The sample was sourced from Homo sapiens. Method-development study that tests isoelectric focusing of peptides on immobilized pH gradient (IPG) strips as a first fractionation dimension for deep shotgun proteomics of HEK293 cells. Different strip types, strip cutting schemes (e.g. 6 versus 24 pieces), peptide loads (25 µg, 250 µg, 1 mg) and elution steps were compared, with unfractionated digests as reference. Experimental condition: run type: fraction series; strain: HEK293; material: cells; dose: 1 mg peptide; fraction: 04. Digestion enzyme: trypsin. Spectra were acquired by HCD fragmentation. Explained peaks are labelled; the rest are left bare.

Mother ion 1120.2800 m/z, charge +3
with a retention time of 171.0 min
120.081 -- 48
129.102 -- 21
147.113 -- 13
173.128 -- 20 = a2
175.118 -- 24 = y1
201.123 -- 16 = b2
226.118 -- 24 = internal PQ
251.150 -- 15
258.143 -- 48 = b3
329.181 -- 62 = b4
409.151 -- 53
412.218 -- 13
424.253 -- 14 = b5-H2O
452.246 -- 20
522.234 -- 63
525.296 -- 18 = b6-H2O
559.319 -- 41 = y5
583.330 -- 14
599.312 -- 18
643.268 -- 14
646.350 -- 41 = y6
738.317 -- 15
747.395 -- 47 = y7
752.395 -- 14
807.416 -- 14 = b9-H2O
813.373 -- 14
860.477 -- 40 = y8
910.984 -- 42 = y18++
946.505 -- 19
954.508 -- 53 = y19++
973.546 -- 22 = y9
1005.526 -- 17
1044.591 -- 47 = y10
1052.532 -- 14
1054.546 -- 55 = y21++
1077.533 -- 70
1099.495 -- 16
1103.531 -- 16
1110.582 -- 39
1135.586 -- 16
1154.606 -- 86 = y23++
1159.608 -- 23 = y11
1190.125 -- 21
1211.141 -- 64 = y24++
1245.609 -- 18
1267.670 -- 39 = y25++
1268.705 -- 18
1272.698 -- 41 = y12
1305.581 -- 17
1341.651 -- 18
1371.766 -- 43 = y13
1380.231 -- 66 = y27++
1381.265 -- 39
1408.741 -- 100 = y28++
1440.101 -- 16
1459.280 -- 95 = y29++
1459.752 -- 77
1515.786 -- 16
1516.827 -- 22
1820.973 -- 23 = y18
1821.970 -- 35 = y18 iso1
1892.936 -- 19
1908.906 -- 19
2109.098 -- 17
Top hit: SLGALTGPQLLSLAQ[Deamidated]SPAGSHVLDAILTSPSVTR
Confidence: very strong
Chemical formula: C147H248N40O49; Theoretical neutral mass: 3357.8144 Da; Precursor mass error: +1.1 ppm; Measured neutral mass: 3357.818 Da